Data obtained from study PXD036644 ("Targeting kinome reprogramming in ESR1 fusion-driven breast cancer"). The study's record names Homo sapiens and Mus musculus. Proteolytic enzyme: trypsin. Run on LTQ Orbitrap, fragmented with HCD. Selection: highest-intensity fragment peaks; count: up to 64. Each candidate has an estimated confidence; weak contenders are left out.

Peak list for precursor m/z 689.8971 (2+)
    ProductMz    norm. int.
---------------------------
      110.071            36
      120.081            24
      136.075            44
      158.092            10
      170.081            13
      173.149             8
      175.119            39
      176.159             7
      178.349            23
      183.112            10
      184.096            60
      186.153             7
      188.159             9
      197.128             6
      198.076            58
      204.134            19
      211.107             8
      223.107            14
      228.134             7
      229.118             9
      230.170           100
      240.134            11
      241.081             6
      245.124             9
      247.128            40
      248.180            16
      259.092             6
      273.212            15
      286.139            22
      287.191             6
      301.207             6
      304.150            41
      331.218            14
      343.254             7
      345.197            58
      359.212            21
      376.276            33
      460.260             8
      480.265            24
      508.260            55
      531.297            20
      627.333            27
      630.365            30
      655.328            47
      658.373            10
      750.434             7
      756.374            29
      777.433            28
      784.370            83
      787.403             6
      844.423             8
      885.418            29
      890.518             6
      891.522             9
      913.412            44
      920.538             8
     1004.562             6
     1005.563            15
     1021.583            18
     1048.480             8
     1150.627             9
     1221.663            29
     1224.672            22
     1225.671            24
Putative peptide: [TMT6plex]-ETAVFINISR [99%]
Modified residues: a TMT 6/10/11-plex tag on the N-terminus
Elemental formula: C59[13C]4H104N15[15N]O18
Calculated mass: 1377.7819 Da
Backbone bonds with an ion: 8 of 9
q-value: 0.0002
Protein match: Glyoxylate reductase/hydroxypyruvate reductase (GRHPR, Q9UBQ7)
Protein's organism: Homo sapiens
Measured neutral mass: 1377.780 Da
Order not fixed by the main ion series: I8-S9
Ion assignments: y1 (175.12), b1 (359.21), b2 (460.26), b3 (531.30), b4 (630.37), b5 (777.43), b6 (890.52), b7 (1004.56), y1-NH3 (158.09), y2-NH3 (245.12), a1 (331.22), imm. F (120.08), tag ion (230.17)